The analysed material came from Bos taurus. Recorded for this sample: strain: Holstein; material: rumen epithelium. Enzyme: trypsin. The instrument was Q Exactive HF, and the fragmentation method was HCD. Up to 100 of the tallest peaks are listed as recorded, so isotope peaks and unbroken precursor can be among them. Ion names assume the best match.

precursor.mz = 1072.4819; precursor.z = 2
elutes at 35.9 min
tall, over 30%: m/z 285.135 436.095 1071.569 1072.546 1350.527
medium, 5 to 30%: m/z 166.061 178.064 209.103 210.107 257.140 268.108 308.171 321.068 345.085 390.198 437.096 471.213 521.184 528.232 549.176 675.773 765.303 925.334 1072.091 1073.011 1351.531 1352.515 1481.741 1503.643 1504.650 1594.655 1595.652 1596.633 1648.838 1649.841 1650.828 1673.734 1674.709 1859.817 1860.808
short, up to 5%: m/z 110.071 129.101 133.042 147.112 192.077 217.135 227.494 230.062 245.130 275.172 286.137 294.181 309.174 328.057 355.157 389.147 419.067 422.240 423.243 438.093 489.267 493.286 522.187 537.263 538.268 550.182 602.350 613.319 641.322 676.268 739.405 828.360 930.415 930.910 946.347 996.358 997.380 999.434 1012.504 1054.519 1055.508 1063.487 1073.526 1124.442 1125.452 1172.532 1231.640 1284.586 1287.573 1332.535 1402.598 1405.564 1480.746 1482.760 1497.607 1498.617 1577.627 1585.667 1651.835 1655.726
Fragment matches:
147.112: y1
275.172: y3
390.198: y4
489.267: y5
602.350: y6
739.405: y7
1012.504: y10
1172.532: y11
1287.573: y12
1402.598: y13
1503.643: y14
1673.734: y16
1859.817: y17
930.415: y17^2
285.135: b2
471.213: b3
528.232: b4
641.322: b5
1405.564: b12
828.360: b14^2
999.434: b18^2
129.101: y1-H2O
1655.726: y16-H2O
257.140: a2
1063.487: prec-H2O^2
110.071: imm H
133.042: imm C(cam)
286.137: b2 M+1
930.910: y17^2 M+1
1504.650: y14 M+1
1860.808: y17 M+1
Suggested sequence: FHWGITDDC[Carbamidomethyl]GSEHLVDGAK
Certainty: near certain, 99%
Modified residues: carbamidomethylation on C9; Molecular formula: C93H134N26O31S; Precursor error: +3.0 ppm; Intensity explained: 21%; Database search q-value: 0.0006; Neutral mass: 2142.949 Da; Cleavage: one end was not made by the enzyme; Order taken from the database: F1-H2, G10-E12, G17-A18